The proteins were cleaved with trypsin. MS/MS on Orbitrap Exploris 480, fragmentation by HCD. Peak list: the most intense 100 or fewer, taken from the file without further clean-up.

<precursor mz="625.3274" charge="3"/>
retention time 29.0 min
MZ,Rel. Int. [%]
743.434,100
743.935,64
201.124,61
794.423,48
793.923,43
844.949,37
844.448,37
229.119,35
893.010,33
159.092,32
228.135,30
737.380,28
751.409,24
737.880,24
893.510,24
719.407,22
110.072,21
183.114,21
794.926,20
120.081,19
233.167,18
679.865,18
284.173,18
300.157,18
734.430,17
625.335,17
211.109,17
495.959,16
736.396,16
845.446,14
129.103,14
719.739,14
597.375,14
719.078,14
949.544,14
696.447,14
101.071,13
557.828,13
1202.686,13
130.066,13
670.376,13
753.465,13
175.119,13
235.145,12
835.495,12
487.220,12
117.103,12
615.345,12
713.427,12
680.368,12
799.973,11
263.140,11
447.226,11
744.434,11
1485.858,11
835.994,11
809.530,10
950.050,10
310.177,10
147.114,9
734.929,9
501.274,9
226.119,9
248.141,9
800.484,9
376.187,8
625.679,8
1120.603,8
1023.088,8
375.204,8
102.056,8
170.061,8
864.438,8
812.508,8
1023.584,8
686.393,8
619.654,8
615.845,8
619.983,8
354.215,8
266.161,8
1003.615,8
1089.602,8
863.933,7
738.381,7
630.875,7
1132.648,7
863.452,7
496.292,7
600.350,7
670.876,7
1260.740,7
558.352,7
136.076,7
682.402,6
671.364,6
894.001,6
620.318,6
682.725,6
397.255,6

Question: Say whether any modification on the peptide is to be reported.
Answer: No reportable modification.

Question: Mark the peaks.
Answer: 175.119 = y(1), 557.828 = y(9) 2+, 615.345 = y(10) 2+, 679.865 = y(11) 2+, 737.380 = y(12) 2+, 793.923 = y(13) 2+, 844.448 = y(14) 2+, 619.654 = precursor-NH3 3+, 102.056 = imm E, 159.092 = imm W, 615.845 = y(10) 2+ iso1, 680.368 = y(11) 2+ iso1, 737.880 = y(12) 2+ iso1, 738.381 = y(12) 2+ iso2, 794.423 = y(13) 2+ iso1, 794.926 = y(13) 2+ iso2, 844.949 = y(14) 2+ iso1, 845.446 = y(14) 2+ iso2

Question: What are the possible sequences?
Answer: WTLDEDAADRLVWKR - 0.99
Probable co-eluting peptide: EVVQFIDALPQKEGHLVTVLHK/4 at m/z 625.86, with 147.114 = y(1), 229.119 = b(2), 284.173 = y(2), 397.255 = y(3), 597.375 = y(5), 696.447 = y(6), 809.530 = y(7), 1003.615 = y(9), 1132.648 = y(10), 1485.858 = y(13)